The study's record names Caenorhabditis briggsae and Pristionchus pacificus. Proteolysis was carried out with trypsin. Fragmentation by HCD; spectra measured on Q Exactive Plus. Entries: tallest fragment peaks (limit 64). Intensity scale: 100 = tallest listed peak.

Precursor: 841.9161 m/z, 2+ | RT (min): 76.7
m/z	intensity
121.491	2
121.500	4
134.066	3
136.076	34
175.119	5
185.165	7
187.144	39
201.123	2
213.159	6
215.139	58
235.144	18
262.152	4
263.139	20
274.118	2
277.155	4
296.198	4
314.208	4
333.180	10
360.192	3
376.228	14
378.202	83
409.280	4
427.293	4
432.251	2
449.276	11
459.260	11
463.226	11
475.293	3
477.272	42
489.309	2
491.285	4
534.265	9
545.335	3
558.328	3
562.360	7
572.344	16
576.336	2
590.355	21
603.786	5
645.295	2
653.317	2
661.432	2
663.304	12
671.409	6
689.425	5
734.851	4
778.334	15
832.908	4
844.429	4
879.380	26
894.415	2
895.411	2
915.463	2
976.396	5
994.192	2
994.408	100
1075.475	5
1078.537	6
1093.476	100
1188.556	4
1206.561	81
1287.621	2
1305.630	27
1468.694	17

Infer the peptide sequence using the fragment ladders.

Precursor record: m/z 841.9161 | charge 2+ | neutral mass 1681.818 Da.

y ladder (C-terminus first), start = water + proton (19.018):
y1 175.119: +156.101 = R
y2 262.152: +87.033 = S
y4 463.226: +201.074 = a gap (could be N + S, in either order)
y5 534.265: +71.039 = A
y6 663.304: +129.039 = E
y7 778.334: +115.030 = D
y8 879.380: +101.046 = T
y9 994.408: +115.028 = D
y10 1093.476: +99.068 = V
y11 1206.561: +113.085 = L/I
y12 1305.630: +99.069 = V
y13 1468.694: +163.064 = Y
From the end of the y ladder to the whole peptide (MH+): 214.13 = a gap (could be L/I + T, in either order)

b series, read from the N-terminus, beginning at a proton (1.007):
b2 215.139: +214.132 = a gap (could be L/I + T, in either order)
b3 378.202: +163.063 = Y
b4 477.272: +99.070 = V
b5 590.355: +113.083 = L/I
b6 689.425: +99.070 = V

Together the steps give {214.132}YVLVDTDEA{201.074}SR, with each open stretch written as its mass. Mass does not tell L from I, so L stands for either.

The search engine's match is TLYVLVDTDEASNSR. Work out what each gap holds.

The gap of 214.132 is TL, calculated 214.132.
The gap of 201.074 is SN, calculated 201.075.
Peptide mass: 1681.816 Da (calculated).

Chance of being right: 99%
What each peak is:
- 136.076: immonium Y
- 175.119: y1
- 185.165: int(VL-CO)
- 187.144: a2
- 213.159: int(VL)
- 215.139: b2
- 235.144: int(YV-CO)
- 262.152: y2
- 263.139: int(YV)
- 277.155: int(LY)
- 360.192: b3-H2O
- 378.202: b3
- 449.276: a4
- 459.260: b4-H2O
- 463.226: y4
- 475.293: int(YVLV)
- 477.272: b4
- 489.309: int(LYVL)
- 534.265: y5
- 562.360: a5
- 572.344: b5-H2O
- 590.355: b5
- 603.786: y11^2
- 645.295: y6-H2O
- 653.317: y12^2
- 661.432: a6
- 663.304: y6
- 671.409: b6-H2O
- 689.425: b6
- 734.851: y13^2
- 778.334: y7
- 832.908: p-H2O^2
- 879.380: y8
- 976.396: y9-H2O
- 994.408: y9
- 1075.475: y10-H2O
- 1093.476: y10
- 1188.556: y11-H2O
- 1206.561: y11
- 1287.621: y12-H2O
- 1305.630: y12
- 1468.694: y13